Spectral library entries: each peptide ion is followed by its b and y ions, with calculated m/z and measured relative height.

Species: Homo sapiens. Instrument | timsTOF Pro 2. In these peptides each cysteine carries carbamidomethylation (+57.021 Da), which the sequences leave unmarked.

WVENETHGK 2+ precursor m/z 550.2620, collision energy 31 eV
341.193	878	y3
442.241	278	y4
571.283	321	y5
658.283	999	b5
685.326	321	y6
814.369	513	y7
913.437	556	y8

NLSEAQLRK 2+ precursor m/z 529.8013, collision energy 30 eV
303.214	44	y2
416.298	223	y3
544.357	432	y4
615.394	155	y5
744.436	771	y6
831.468	999	y7
944.552	223	y8

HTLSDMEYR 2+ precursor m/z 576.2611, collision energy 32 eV
239.114	666	b2
338.182	749	y2
467.225	923	y3
554.257	402	b5
598.265	999	y4
713.292	333	y5
800.324	312	y6
814.340	486	b7
913.408	888	y7
977.403	146	b8
1014.456	361	y8

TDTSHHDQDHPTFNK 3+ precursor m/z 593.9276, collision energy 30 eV
217.082	83	b2
261.156	113	y2
303.666	132	y5++
318.130	18	b3
372.195	218	y6++
405.162	13	b4
408.224	178	y3
429.709	83	y7++
461.686	92	b8++
493.738	76	y8++
509.272	171	y4
519.200	163	b9++
542.221	122	b5
551.252	288	y9++
587.729	397	b10++
606.325	999	y5
619.781	450	y10++
636.255	80	b11++
679.279	258	b6
686.779	201	b12++
688.311	185	y11++
731.827	330	y12++
743.383	146	y6
760.313	123	b13++
782.350	417	y13++
794.306	131	b7
817.335	281	b14++
839.864	220	y14++
858.410	67	y7
922.365	131	b8
986.469	67	y8
1037.392	210	b9
1101.496	70	y9
1174.451	76	b10
1238.555	32	y10

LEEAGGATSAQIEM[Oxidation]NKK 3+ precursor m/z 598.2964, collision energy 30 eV
243.134	247	b2
275.208	258	y2
333.168	346	y5++
372.177	357	b3
389.251	368	y3
532.774	335	y9++
536.286	203	y4
583.298	412	y10++
618.816	450	y11++
628.294	318	b7
647.327	346	y12++
665.329	456	y5
675.838	999	y13++
711.356	159	y14++
729.341	362	b8
775.878	626	y15++
778.413	324	y6
823.888	505	b16++
840.399	362	y16++
906.471	203	y7
977.508	192	y8
1015.469	137	b11
1064.541	159	y9
1165.588	252	y10
1293.647	77	y12

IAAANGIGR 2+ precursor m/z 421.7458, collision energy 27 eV
256.166	30	b3
327.203	10	b4
345.224	25	y3
402.246	58	y4
498.267	26	b6
516.289	324	y5
587.326	93	y6
658.363	999	y7
729.400	723	y8

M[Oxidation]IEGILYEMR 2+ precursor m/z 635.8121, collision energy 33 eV
261.127	326	b2
306.159	251	y2
390.169	370	b3
435.202	546	y3
447.191	295	b4
560.275	224	b5
598.265	308	y4
673.359	370	b6
711.349	999	y5
824.433	238	y6
881.455	269	y7
1010.498	559	y8
1123.582	238	y9

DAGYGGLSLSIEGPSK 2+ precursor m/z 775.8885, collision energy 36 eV
244.093	611	b3
388.219	553	y4
407.156	611	b4
464.178	766	b5
517.262	824	y5
521.199	514	b6
630.346	97	y6
634.283	873	b7
717.378	485	y7
721.315	301	b8
830.462	388	y8
834.399	446	b9
917.494	999	y9
921.431	330	b10
1030.578	291	y10
1034.515	242	b11
1087.599	815	y11
1144.621	97	y12
1220.579	349	b13
1364.706	242	y14

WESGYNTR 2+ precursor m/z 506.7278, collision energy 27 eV
276.167	104	y2
316.129	97	b2
390.210	52	y3
553.273	51	y4
610.294	355	y5
697.326	999	y6
737.289	78	b6
826.369	309	y7
838.337	53	b7

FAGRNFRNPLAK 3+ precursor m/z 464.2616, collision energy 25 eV
331.234	182	y3
425.228	277	b7++
480.275	387	y8++
482.249	368	b8++
530.775	306	b9++
542.330	277	y5
586.836	363	y10++
587.317	411	b10++
622.355	296	y11++
622.836	999	b11++
698.431	105	y6
849.448	268	b7

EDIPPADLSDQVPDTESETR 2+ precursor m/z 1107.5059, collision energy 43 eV
492.241	512	y4
621.284	768	y5
623.304	999	b6
722.332	154	y6
738.330	909	b7
851.415	320	b8
934.411	794	y8
1033.480	679	y9
1053.474	166	b10
1280.600	320	b12
1363.597	397	y12

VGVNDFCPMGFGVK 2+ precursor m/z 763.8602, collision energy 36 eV
303.203	246	y3
370.208	157	b4
450.271	103	y4
485.235	205	b5
507.293	383	y5
632.304	246	b6
638.333	72	y6
735.386	999	y7
792.334	198	b7
895.416	404	y8
1042.485	311	y9
1157.512	222	y10
1271.555	274	y11
1427.645	226	y13

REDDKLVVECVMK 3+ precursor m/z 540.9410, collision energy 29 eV
278.153	225	y2
286.151	194	b2
322.654	270	b5++
379.196	460	b6++
383.185	273	y6++
401.178	422	b3
428.730	584	b7++
516.205	999	b4
537.252	180	y4
542.785	239	b9++
553.309	159	y9++
622.801	321	b10++
644.300	601	b5
666.295	480	y5
668.336	283	y11++
672.335	287	b11++
737.855	190	b12++
757.384	373	b6
765.363	480	y6
856.452	294	b7
864.432	377	y7
955.521	35	b8
977.516	149	y8

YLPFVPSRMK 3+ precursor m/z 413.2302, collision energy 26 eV
277.155	197	b2
309.673	529	y5++
481.268	999	y8++
521.286	290	y4
618.339	709	y5
620.344	320	b5
717.397	349	b6
717.408	668	y6
864.476	593	y7